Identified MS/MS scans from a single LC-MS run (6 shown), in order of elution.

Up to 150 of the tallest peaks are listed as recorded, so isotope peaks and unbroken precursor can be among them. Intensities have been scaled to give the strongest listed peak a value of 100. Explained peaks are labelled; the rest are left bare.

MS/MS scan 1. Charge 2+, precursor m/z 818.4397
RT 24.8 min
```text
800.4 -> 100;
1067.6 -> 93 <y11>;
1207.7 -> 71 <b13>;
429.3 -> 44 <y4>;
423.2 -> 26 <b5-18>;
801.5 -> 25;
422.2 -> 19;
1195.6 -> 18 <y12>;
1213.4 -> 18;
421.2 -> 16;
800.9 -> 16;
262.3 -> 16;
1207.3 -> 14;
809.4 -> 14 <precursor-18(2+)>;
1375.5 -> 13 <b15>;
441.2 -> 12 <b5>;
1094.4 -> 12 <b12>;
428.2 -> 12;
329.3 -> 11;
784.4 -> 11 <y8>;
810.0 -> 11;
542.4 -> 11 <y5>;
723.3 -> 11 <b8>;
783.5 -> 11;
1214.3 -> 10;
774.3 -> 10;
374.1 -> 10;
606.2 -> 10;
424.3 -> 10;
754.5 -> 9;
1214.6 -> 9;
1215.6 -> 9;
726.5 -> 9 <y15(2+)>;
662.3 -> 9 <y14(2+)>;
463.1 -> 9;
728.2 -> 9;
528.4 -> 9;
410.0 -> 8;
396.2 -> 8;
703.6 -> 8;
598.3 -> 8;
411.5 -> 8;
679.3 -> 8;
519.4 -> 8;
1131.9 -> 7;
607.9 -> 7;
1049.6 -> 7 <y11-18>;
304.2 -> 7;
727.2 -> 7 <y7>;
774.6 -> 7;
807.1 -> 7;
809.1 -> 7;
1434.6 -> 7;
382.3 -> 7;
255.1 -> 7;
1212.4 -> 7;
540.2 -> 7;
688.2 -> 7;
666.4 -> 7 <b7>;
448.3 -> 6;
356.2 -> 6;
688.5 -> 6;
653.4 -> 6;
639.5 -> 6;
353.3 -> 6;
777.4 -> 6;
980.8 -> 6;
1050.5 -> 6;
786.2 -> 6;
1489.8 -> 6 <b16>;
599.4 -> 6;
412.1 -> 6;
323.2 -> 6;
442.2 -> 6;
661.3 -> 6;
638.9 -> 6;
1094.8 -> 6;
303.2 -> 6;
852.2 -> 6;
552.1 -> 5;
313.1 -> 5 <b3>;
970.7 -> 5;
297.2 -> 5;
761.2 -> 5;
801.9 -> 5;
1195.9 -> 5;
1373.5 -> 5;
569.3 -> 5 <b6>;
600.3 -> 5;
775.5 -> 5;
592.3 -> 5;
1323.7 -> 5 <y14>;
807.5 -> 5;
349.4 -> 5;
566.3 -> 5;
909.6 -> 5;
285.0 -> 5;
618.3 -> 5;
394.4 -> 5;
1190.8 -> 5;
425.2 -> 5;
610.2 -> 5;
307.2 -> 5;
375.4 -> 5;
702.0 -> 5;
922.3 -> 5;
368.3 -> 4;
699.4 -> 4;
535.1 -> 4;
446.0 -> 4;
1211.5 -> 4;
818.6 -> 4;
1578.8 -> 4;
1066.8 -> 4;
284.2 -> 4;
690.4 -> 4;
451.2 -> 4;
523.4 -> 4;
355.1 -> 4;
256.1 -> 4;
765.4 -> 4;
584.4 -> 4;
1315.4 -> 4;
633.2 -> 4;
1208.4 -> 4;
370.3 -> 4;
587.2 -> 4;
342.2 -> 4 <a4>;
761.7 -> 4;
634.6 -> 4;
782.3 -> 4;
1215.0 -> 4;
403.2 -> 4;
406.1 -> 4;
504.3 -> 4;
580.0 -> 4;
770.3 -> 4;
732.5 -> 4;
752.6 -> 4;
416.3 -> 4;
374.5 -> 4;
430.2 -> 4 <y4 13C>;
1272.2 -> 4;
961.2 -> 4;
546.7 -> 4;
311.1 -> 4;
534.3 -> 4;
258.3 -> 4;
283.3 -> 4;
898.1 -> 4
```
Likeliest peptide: IAQGAKPGEGGQLPANK
P(correct): 0.99
Mods: none | Mass error: -5.6 ppm | Precursor neutral mass: 1634.865 Da | Order not shown by the fragments: I1-A2, G4-A5, G11-Q12, P14-A15

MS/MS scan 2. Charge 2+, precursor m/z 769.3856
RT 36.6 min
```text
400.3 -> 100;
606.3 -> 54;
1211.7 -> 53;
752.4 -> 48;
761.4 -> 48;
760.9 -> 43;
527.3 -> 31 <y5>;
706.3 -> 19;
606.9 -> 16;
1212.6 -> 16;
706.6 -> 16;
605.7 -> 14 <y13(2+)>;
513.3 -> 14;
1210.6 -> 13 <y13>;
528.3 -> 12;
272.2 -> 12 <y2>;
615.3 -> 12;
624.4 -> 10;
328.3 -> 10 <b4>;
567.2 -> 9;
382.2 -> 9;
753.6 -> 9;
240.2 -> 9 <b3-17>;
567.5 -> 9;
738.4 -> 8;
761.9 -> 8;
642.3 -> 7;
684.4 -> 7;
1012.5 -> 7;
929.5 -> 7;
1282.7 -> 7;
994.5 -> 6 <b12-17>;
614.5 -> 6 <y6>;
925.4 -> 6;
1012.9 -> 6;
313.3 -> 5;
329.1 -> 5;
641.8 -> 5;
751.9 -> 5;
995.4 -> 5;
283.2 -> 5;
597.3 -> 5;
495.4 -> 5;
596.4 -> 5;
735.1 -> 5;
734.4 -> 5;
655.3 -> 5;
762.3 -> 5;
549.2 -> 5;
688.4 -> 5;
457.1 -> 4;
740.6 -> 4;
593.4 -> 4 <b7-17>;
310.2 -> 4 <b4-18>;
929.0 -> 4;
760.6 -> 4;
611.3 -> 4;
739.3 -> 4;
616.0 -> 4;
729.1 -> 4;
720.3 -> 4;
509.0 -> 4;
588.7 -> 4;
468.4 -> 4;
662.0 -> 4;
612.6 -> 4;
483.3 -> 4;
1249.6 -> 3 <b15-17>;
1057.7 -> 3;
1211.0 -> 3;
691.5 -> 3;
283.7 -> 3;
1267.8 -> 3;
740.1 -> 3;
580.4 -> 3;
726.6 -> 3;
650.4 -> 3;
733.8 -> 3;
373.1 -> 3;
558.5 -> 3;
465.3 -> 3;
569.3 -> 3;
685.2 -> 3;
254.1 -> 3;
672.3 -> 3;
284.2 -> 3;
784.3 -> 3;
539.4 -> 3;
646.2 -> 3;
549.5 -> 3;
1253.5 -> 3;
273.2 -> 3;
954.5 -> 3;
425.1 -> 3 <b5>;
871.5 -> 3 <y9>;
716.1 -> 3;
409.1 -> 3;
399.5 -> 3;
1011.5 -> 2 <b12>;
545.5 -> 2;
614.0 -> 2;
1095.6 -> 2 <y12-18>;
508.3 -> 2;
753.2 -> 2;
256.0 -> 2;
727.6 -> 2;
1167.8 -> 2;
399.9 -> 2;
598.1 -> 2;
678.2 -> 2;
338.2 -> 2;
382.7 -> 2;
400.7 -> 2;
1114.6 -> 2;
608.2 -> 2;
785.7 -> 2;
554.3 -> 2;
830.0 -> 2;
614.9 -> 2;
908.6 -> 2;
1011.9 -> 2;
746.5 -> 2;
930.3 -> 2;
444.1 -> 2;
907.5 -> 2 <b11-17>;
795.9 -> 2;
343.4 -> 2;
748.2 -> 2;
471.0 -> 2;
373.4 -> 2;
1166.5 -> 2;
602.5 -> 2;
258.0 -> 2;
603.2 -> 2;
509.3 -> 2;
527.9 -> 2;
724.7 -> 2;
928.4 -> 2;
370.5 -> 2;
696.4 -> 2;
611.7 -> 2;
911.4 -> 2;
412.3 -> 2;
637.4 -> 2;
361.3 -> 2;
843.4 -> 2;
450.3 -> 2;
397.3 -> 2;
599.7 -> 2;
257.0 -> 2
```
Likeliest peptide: QGAAPGQGSGLSPGTPR
P(correct): 0.99
Mods: none | Mass error: -5.1 ppm | Precursor neutral mass: 1536.757 Da | Order not shown by the fragments: Q1-A4, G6-G8, S9-L11, P13-T15, P16-R17

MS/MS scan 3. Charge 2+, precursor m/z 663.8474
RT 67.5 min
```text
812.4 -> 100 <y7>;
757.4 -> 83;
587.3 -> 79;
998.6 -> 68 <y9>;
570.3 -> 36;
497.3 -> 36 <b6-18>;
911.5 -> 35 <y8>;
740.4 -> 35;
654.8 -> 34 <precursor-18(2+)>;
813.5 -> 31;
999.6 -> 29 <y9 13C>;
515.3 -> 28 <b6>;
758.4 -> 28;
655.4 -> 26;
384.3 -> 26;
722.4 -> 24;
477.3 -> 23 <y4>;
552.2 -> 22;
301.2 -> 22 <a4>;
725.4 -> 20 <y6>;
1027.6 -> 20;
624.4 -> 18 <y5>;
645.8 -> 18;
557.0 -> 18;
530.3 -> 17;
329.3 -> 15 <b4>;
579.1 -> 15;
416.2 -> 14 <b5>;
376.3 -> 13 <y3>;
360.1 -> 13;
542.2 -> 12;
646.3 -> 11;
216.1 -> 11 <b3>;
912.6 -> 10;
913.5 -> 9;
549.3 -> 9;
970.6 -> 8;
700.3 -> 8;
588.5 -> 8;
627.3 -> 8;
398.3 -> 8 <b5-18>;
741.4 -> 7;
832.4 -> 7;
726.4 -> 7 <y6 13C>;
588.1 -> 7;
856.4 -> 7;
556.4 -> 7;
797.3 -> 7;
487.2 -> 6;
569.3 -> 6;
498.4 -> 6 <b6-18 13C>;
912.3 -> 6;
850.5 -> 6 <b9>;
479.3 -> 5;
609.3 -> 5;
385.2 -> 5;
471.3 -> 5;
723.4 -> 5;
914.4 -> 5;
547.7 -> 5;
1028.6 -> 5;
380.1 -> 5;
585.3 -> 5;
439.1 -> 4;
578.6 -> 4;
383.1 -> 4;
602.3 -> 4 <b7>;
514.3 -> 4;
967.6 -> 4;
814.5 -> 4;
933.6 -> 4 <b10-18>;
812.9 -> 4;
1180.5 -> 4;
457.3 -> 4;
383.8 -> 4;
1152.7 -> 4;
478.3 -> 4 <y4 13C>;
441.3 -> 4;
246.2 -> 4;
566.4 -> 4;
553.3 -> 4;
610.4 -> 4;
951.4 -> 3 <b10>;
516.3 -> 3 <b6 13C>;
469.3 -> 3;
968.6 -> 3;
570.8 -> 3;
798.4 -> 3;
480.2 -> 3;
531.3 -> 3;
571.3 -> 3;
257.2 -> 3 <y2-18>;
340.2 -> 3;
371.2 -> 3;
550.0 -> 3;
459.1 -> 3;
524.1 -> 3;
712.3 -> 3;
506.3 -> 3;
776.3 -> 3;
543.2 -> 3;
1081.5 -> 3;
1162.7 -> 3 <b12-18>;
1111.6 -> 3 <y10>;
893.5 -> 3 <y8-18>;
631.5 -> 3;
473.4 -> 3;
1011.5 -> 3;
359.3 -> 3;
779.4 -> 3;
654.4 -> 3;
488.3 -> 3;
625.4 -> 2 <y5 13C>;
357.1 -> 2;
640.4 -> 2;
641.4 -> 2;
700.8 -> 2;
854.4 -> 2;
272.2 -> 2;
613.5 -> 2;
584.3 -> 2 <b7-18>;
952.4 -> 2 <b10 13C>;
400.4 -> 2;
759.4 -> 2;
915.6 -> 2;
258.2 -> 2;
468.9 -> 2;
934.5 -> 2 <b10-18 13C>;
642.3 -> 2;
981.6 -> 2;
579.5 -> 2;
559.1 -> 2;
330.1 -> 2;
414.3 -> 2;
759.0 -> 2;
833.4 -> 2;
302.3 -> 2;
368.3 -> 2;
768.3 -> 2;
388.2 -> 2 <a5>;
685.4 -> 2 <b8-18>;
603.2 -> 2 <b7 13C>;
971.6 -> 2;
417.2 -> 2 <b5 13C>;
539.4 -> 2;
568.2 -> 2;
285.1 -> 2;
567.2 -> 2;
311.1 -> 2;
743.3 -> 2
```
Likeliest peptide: TGGLSVSTFTTQK
P(correct): 0.99
Mods: none | Mass error: -1.8 ppm | Precursor neutral mass: 1325.680 Da | Order not shown by the fragments: T1-G3, T11-K13

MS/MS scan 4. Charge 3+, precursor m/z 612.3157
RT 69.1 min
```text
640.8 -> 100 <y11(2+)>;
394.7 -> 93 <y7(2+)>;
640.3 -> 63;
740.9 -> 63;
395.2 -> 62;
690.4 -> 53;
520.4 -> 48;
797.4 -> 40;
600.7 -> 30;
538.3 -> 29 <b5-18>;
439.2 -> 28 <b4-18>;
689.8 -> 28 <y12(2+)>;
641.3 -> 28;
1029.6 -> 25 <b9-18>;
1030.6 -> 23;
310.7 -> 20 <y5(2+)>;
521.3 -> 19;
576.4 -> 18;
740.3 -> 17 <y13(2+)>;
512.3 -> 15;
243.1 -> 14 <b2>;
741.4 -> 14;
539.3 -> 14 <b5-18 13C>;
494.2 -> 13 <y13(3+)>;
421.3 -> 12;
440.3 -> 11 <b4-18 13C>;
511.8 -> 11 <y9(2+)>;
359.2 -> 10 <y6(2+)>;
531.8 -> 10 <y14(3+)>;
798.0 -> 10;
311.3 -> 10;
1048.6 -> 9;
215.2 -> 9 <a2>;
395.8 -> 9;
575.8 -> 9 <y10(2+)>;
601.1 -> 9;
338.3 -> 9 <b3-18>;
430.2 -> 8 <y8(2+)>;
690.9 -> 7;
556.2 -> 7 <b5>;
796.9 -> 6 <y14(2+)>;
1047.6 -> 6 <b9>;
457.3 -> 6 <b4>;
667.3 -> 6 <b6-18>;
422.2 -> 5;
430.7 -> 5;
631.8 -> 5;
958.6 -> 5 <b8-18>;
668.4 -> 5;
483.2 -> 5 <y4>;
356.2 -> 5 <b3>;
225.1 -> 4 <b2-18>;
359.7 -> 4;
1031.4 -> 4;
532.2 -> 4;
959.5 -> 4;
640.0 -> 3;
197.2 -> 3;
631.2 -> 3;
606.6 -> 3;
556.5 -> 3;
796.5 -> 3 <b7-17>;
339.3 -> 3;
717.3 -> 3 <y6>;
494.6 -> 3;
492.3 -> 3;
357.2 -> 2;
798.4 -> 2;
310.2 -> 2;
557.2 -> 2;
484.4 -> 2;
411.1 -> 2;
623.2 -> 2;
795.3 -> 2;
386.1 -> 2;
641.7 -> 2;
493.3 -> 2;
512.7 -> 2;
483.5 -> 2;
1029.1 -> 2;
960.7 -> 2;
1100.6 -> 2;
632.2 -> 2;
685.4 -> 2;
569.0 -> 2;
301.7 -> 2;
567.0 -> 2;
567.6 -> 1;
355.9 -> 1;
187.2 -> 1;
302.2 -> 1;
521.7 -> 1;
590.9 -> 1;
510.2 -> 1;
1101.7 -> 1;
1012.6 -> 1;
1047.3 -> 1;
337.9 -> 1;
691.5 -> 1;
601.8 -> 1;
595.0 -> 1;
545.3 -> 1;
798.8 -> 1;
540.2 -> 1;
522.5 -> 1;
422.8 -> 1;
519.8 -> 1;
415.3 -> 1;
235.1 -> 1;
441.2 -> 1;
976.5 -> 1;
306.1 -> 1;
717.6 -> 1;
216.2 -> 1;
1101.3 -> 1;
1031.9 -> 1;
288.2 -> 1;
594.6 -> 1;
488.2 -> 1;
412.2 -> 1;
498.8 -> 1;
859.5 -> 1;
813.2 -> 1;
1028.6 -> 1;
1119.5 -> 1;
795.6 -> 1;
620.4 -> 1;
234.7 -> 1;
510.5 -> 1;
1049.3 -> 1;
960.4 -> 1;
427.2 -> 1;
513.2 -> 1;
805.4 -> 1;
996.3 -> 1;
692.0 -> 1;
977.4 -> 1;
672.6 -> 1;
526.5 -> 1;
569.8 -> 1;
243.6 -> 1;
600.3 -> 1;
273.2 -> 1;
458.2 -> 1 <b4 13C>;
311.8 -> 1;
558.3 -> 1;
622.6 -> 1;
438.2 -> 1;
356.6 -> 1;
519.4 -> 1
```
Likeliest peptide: ELLTVEQYAAPHPNPR
P(correct): 0.99
Mods: none | Mass error: -6.6 ppm | Precursor neutral mass: 1833.925 Da | Order not shown by the fragments: E1-L2, P13-R16

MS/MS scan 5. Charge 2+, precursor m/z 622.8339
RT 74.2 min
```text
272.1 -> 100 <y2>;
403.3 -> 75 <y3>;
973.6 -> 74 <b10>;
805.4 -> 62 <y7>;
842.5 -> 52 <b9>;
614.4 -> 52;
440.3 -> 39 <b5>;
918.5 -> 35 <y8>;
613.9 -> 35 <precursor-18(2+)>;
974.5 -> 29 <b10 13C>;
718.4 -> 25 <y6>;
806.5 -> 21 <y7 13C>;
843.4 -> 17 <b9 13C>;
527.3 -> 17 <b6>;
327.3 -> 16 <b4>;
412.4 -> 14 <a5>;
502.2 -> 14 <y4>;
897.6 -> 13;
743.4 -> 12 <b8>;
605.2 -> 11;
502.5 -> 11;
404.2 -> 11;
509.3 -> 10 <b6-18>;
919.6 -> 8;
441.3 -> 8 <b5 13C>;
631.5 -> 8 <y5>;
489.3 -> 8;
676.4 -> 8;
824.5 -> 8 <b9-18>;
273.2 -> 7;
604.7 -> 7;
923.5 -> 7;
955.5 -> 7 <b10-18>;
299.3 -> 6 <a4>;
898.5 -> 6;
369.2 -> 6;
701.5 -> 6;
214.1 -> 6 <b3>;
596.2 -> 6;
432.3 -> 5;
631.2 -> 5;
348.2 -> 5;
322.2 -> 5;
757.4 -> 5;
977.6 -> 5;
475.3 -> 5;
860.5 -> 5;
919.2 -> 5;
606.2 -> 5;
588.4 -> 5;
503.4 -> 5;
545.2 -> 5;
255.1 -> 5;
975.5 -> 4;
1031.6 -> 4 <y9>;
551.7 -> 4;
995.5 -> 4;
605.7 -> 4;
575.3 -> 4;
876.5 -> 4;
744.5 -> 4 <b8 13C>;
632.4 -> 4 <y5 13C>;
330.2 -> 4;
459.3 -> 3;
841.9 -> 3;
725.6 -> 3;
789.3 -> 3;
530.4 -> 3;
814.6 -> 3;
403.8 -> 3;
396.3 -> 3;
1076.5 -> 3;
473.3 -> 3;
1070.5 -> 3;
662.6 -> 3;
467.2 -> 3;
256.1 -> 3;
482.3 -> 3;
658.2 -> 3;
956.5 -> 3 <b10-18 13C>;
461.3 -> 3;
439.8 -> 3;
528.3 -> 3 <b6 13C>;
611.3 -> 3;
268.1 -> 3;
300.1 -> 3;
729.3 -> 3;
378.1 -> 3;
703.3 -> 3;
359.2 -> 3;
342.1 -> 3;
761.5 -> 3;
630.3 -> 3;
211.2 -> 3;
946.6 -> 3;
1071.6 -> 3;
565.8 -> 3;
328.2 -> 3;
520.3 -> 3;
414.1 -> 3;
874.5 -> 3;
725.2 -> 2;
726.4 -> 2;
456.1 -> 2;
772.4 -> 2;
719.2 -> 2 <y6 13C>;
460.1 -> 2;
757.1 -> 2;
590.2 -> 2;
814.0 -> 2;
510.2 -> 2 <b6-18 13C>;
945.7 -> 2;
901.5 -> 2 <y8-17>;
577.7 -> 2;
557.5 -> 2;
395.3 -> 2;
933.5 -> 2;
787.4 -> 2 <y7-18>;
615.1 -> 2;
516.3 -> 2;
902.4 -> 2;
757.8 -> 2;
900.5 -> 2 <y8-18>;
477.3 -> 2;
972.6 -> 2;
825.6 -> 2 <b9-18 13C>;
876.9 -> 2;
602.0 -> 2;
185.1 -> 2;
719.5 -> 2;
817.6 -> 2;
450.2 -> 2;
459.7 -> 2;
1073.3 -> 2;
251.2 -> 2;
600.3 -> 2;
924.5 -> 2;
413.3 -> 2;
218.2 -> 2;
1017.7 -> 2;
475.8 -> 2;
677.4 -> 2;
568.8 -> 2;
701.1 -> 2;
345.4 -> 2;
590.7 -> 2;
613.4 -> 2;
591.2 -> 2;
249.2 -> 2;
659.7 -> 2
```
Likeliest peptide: AAALLSSEVMPR
P(correct): 0.99
Mods: none | Mass error: -5.0 ppm | Precursor neutral mass: 1243.653 Da | Order not shown by the fragments: P11-R12

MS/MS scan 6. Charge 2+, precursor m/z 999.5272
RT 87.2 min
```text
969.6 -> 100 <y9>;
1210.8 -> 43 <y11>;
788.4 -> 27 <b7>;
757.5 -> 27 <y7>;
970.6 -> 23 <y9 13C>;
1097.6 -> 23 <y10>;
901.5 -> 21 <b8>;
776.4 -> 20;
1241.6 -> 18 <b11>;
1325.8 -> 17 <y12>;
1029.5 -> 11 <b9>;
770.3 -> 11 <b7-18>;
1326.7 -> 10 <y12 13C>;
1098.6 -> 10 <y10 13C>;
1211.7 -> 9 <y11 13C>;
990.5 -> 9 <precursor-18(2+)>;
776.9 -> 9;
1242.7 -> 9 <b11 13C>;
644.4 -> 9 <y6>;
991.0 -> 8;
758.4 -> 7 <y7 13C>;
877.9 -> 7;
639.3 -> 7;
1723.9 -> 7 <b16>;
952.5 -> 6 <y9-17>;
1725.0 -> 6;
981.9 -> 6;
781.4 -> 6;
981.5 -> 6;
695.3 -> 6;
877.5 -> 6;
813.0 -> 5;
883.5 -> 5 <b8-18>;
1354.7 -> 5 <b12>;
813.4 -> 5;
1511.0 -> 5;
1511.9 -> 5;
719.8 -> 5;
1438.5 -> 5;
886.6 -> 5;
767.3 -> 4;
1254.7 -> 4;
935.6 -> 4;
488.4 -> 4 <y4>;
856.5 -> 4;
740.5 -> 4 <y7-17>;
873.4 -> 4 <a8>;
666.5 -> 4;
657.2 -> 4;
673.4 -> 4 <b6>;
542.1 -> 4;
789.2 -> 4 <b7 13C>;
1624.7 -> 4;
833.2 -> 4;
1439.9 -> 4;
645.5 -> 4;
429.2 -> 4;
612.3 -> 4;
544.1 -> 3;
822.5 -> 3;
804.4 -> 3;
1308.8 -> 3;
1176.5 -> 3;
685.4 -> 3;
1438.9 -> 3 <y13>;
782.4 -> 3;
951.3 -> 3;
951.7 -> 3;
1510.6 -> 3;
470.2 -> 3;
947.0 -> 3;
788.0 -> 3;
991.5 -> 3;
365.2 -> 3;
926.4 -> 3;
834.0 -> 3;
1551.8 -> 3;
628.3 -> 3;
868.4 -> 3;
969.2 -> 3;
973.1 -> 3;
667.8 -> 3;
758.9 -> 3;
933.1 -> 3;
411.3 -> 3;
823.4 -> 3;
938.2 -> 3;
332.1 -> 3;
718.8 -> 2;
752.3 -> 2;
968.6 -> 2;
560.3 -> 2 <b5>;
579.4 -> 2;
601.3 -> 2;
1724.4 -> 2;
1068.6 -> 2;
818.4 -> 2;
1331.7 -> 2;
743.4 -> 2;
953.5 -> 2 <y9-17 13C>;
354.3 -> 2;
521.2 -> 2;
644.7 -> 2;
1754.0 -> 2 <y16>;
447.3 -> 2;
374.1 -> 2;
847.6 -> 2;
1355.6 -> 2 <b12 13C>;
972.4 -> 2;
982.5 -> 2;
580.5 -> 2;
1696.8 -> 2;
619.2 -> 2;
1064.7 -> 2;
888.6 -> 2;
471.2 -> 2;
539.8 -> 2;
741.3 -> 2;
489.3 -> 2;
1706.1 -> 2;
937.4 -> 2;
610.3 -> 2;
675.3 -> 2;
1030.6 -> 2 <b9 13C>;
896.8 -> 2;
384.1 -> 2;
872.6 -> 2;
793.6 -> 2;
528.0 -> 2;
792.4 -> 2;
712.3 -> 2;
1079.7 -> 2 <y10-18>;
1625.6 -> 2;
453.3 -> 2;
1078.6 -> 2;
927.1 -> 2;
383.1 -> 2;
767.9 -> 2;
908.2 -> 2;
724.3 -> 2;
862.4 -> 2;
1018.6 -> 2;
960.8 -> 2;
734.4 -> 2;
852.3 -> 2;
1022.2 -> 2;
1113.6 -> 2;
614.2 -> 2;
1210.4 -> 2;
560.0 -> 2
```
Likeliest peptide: LMEGELDLKPDLGVNVQK
P(correct): 0.99
Mods: none | Mass error: -5.2 ppm | Precursor neutral mass: 1997.040 Da | Order not shown by the fragments: L1-M2, E3-E5, P10-D11, G13-V14, N15-V16, Q17-K18

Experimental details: Organism: Prymnesium parvum. Sample details: strain: 12B1; material: lyophilized cell pellet; extract: tryptic peptides (urea/SDS lysate). Protease for the digest: trypsin. Spectra from Orbitrap Fusion, fragmentation method CID. Expect fragment mass errors of up to 0.5 m/z.